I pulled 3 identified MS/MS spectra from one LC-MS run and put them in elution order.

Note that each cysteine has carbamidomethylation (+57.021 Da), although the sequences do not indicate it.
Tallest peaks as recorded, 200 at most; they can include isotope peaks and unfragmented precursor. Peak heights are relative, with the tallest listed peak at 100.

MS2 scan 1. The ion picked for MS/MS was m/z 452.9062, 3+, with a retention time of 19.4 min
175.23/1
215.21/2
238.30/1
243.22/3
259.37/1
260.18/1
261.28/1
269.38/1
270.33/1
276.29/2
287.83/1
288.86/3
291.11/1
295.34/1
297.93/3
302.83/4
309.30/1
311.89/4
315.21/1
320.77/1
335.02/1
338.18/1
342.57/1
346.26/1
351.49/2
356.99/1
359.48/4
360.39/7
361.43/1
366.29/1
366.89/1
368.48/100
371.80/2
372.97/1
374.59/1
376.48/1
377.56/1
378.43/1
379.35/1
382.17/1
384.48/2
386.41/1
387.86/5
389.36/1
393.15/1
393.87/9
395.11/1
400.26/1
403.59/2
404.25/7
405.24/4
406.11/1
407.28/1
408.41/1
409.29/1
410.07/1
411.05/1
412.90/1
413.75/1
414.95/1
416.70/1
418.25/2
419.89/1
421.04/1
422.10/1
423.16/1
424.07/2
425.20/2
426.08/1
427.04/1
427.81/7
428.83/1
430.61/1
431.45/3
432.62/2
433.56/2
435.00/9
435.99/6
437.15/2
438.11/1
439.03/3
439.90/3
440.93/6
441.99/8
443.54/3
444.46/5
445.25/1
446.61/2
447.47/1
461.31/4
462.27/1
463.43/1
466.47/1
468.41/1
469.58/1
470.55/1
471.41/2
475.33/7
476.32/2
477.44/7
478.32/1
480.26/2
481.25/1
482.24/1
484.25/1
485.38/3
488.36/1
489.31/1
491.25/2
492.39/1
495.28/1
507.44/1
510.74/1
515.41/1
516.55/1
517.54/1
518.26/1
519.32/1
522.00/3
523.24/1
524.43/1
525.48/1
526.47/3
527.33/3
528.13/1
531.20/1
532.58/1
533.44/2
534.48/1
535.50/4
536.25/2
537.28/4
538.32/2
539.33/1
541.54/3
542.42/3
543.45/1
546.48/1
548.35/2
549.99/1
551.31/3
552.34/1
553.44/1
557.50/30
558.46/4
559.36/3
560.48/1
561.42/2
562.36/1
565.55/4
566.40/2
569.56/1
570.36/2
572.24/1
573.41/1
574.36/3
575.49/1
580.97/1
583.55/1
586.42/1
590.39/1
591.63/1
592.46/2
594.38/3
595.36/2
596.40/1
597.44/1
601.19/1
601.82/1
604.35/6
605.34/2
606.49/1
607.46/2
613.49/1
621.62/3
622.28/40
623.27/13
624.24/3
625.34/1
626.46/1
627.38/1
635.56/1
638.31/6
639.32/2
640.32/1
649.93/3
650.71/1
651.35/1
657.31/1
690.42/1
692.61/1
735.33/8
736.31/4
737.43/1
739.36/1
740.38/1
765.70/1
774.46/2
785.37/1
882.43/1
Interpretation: VHGGLSAPYAQTR 99%
Modified residues: none
Mass error: +1.6 ppm
Bonds covered: 5 of 12
From protein: Uncharacterized protein (CHLRE_04g217750v5, A0A2K3DTD7)
Location: 568-580
Assignments: y(6)++ = 368.48; y(3) = 404.25; b(9)++ = 441.99; y(4) = 475.33; y(4) isotope = 476.32; b(6) = 551.31; b(6) isotope = 552.34; b(7) = 622.28; b(7) isotope = 623.27; y(5) = 638.31; y(5) isotope = 639.32; y(6) = 735.33; y(6) isotope = 736.31

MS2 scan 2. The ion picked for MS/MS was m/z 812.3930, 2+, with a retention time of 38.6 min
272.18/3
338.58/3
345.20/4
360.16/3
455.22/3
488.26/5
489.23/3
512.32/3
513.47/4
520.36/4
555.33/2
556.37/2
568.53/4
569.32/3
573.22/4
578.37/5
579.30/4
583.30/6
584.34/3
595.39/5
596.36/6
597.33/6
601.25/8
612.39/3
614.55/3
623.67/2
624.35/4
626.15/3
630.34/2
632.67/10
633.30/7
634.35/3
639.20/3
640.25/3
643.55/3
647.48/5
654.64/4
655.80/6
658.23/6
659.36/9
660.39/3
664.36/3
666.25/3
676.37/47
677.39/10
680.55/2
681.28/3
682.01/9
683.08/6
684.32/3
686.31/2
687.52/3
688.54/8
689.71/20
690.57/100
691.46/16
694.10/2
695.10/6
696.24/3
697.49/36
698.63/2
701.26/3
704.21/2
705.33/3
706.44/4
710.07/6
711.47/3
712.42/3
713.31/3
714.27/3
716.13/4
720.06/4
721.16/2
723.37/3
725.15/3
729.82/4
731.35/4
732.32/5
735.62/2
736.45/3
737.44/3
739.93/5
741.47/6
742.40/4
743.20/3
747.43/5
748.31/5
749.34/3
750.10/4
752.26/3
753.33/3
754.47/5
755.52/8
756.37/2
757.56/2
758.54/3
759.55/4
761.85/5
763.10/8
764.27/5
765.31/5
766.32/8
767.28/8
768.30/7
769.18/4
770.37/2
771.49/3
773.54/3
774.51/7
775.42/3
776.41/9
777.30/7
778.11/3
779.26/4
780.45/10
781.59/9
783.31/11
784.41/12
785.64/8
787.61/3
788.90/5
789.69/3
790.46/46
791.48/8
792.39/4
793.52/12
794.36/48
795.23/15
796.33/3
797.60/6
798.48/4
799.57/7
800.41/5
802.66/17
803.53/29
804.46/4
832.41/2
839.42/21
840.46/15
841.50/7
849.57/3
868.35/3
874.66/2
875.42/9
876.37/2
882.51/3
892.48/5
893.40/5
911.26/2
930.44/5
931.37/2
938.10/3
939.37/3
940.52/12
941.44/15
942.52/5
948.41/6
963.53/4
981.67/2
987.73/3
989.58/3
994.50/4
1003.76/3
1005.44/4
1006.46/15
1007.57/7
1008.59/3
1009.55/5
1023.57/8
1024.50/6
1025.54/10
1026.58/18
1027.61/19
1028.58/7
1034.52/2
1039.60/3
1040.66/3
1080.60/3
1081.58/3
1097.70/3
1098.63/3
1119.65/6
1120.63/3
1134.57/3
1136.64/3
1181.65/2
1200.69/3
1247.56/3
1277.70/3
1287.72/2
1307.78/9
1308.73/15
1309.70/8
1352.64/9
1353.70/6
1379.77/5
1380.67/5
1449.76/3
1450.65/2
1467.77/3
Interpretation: TEEQIMTDFTRPR 99%
Modified residues: none
Mass error: -0.5 ppm
Bonds covered: 8 of 12
From protein: ATP-dependent Clp protease proteolytic subunit (CHLRE_03g204350v5, A8IXD6)
Location: 196-208
Assignments: y(2) = 272.18; b(3) = 360.16; b(4) = 488.26; b(5)-H2O = 583.30; b(5) = 601.25; y(5)-NH3 = 659.36; y(5)-NH3 isotope = 660.39; y(5) = 676.37; y(5) isotope = 677.39; y(11)-H2O++ = 688.54; y(11)++ = 697.49; b(6) = 732.32; p-H2O++ = 803.53; y(7)-NH3 = 875.42; y(7)-NH3 isotope = 876.37; y(7) = 892.48; b(8)-H2O = 930.44; b(8) = 948.41; y(8)-NH3 = 1006.46; y(8)-NH3 isotope = 1007.57; y(8) = 1023.57; y(8) isotope = 1024.50; y(9) = 1136.64; b(11) = 1352.64; b(11) isotope = 1353.70; b(12) = 1449.76; b(12) isotope = 1450.65

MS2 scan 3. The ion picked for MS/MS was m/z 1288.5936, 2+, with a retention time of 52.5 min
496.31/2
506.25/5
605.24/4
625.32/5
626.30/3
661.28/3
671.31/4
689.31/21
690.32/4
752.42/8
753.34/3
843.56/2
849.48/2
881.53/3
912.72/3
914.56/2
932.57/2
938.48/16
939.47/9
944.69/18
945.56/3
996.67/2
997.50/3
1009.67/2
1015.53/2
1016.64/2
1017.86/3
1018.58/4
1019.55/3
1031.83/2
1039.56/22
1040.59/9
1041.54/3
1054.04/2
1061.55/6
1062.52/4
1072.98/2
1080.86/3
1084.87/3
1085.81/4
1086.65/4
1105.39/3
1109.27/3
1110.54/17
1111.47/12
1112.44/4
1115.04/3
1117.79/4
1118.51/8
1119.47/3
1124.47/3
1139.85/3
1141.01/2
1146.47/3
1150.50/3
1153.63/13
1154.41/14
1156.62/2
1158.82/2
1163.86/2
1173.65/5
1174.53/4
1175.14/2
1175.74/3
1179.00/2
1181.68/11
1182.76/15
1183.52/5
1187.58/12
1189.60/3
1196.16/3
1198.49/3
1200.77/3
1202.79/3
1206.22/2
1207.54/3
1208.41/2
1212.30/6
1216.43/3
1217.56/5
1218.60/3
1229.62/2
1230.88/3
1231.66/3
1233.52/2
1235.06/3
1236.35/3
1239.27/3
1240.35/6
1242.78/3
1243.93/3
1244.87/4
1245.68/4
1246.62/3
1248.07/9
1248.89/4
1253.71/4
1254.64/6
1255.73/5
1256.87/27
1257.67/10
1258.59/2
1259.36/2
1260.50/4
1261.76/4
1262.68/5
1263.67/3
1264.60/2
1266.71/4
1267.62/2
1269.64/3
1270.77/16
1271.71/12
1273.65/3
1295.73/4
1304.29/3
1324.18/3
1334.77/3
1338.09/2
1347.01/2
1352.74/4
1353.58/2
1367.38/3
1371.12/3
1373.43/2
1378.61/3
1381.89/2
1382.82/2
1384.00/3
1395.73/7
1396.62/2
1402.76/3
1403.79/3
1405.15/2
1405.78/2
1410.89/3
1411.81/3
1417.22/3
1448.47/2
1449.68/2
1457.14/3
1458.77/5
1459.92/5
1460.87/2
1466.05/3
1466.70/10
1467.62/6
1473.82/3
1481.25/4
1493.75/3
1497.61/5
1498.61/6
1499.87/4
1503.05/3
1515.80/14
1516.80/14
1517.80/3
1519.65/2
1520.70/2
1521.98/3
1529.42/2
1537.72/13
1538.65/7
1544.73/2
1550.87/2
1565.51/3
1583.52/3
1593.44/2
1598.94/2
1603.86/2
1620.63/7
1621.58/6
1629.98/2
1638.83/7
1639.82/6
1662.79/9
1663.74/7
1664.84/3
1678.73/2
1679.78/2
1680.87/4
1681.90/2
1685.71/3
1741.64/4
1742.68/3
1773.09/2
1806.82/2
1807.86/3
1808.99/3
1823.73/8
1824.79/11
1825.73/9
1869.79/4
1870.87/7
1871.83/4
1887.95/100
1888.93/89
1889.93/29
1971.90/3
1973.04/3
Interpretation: VLEM(+15.99)AEPQM(+15.99)GYNAATGEFVDMIK 99%
Modified residues: oxidation on M4 and oxidation on M9
Mass error: +3.2 ppm
Bonds covered: 14 of 22
From protein: Mitochondrial chaperonin 60 (cpn60C, I2FKQ9)
Location: 498-520
Assignments: y(4) = 506.25; b(6)-H2O = 671.31; b(6) = 689.31; b(6) isotope = 690.32; y(6) = 752.42; y(6) isotope = 753.34; y(7) = 881.53; b(8) = 914.56; y(8) = 938.48; y(8) isotope = 939.47; y(17)++ = 944.69; y(9) = 1039.56; y(9) isotope = 1040.59; b(9) = 1061.55; b(9) isotope = 1062.52; y(10) = 1110.54; y(10) isotope = 1111.47; b(10) = 1118.51; b(10) isotope = 1119.47; y(11) = 1181.68; y(21)++ = 1182.76; y(12) = 1295.73; b(12)-NH3 = 1378.61; b(12) = 1395.73; b(12) isotope = 1396.62; b(13)-NH3 = 1449.68; y(13) = 1458.77; y(13) isotope = 1459.92; b(13) = 1466.70; b(13) isotope = 1467.62; y(14) = 1515.80; y(14) isotope = 1516.80; b(14) = 1537.72; b(14) isotope = 1538.65; b(15) = 1638.83; b(15) isotope = 1639.82; y(15) = 1662.79; y(15) isotope = 1663.74; b(16)-NH3 = 1678.73; b(16)-NH3 isotope = 1679.78; b(17)-H2O = 1806.82; b(17) = 1824.79; b(17) isotope = 1825.73; y(17)-NH3 = 1870.87; y(17)-NH3 isotope = 1871.83; y(17) = 1887.95; y(17) isotope = 1888.93; b(18) = 1971.90; b(18) isotope = 1973.04

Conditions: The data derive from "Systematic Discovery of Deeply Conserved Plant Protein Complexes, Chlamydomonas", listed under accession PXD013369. Sample source (organism): Chlamydomonas reinhardtii. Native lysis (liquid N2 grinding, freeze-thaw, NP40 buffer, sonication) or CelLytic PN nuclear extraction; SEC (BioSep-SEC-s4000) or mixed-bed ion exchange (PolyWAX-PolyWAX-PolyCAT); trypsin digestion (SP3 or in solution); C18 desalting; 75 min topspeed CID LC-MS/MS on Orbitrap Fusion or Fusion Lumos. The sample: run type: fraction series; material: whole cells; fraction: 50. Proteolytic enzyme: trypsin. Acquired with CID fragmentation. Fragment masses are of low resolution, good to about 0.5 m/z.